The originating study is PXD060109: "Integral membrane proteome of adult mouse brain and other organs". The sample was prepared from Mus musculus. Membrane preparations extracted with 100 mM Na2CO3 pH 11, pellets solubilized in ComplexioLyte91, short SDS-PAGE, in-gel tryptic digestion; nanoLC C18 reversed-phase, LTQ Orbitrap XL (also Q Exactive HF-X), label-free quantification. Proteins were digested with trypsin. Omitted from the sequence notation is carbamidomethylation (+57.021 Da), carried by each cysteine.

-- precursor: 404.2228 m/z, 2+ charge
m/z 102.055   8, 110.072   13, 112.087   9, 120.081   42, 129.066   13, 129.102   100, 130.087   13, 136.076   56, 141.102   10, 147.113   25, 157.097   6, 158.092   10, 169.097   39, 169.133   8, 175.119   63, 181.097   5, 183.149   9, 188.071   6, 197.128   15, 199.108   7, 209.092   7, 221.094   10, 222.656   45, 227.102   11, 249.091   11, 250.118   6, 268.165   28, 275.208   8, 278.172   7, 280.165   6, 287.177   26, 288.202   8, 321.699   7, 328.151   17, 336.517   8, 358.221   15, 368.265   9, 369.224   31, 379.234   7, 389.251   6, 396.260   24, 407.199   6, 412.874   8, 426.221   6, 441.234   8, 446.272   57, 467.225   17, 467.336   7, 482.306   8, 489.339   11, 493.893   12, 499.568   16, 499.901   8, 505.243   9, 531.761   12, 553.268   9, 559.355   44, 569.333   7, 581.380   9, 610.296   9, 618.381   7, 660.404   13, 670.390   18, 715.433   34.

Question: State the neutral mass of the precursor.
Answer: In daltons, 806.431, from (m/z − 1.00728) × 2.

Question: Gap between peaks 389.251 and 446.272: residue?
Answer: Peak-to-peak difference 57.021; matches glycine (G), residue mass 57.021.

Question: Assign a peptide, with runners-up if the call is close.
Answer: M(+15.99)TLGTLR (secure)

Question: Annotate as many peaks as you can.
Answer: 175.119 y1, 288.202 y2, 389.251 y3, 446.272 y4, 559.355 y5, 660.404 y6, 249.091 b2, 158.092 y1-NH3, 321.699 y6-H2O^2, 569.333 b6-CH4SO, 221.094 a2, 112.087 immonium R-NH3

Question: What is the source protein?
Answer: ATP-binding cassette sub-family D member 3 (Abcd3, P55096), residues 514 to 520.

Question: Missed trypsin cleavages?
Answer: None.

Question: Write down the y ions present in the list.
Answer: y1, y2, y3, y4, y5 and y6.

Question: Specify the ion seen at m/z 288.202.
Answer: The m/z 288.202 peak is y2, meaning the last 2 residues (LR), charge 1+.